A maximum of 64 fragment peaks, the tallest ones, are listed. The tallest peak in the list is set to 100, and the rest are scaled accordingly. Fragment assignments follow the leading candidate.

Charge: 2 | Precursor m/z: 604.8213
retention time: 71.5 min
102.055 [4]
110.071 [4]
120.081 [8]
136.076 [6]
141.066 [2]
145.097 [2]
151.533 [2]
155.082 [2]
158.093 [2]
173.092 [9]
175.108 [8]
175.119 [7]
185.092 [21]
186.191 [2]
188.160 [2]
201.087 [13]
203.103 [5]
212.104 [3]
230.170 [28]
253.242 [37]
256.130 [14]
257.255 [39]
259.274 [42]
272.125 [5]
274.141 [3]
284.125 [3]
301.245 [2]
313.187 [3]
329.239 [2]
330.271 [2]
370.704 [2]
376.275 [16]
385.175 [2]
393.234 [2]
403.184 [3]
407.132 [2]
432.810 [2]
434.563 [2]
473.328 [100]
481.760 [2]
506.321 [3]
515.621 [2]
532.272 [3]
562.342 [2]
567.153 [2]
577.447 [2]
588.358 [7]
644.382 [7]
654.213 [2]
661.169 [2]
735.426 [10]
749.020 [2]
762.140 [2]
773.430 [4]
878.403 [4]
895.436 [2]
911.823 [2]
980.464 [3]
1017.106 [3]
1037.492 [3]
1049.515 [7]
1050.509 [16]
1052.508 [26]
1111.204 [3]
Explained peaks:
102.055 → Imm-E
120.081 → Imm-F
175.108 → a2
185.092 → b2-H2O
203.103 → b2
230.170 → tag ion
256.130 → b3-H2O
272.125 → AEA internal
274.141 → b3
376.275 → y1
385.175 → b4-H2O
403.184 → b4
473.328 → y2
588.358 → y3
735.426 → y4
Proposed sequence: TTAEAFDPK[TMT6plex]
Posterior probability: 99%
PTMs: a TMT 6/10/11-plex tag on K9 | Calculated mass: 1207.6288 Da | Precursor error: -0.6 ppm | Bond coverage: 7 of 8 | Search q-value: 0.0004 | Neutral mass: 1207.628 Da

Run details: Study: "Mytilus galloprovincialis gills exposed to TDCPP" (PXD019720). Source organism: Mytilus galloprovincialis. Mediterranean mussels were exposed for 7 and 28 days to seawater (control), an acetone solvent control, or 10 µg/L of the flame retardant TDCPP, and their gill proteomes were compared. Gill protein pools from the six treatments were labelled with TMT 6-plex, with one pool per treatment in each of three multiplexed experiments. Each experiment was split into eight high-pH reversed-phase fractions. Sample details: run type: fraction series; material: gills; mixed conditions: control, solvent control (acetone) and TDCPP 10 µg/L at 7 and 28 days; extract: high pH reversed-phase peptide fraction; fraction: fraction 1. The enzyme used for digestion was trypsin. MS/MS acquired on LTQ Orbitrap Elite.